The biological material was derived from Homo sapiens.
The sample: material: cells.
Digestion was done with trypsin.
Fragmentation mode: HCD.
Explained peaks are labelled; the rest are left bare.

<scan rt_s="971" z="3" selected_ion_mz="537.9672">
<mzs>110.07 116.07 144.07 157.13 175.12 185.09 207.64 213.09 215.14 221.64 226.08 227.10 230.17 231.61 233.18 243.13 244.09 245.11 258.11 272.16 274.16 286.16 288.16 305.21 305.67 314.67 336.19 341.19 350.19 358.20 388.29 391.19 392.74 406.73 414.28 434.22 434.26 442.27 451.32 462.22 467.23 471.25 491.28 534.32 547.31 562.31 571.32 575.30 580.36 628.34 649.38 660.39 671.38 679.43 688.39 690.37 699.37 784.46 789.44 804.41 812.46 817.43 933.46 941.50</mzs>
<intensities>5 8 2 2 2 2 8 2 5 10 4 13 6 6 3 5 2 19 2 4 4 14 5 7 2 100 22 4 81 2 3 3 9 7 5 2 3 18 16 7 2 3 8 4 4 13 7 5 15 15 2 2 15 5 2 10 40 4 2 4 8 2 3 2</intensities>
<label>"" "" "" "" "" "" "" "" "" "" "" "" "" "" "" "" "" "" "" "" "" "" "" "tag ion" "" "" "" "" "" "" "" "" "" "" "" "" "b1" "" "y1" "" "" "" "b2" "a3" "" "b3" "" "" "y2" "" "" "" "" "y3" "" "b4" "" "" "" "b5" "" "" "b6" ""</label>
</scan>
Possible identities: {"[+304.2071]-EGAQNEVEK[+304.2071]": "90%"}
Mods: a TMTpro tag on the N-terminus and a TMTpro tag on K9 | Formula: C56[13C]14H116N14[15N]4O24 | Calculated mass: 1610.8761 Da | Error: +2.3 ppm | Cleavages seen: 8 of 8 | Source protein: ATPase family gene 2 protein homolog A (AFG2A, Q8NB90) | Position in protein: 463-471 | Protein's organism: Homo sapiens | Observed mass: 1610.880 Da | Residues whose order the peaks leave open: none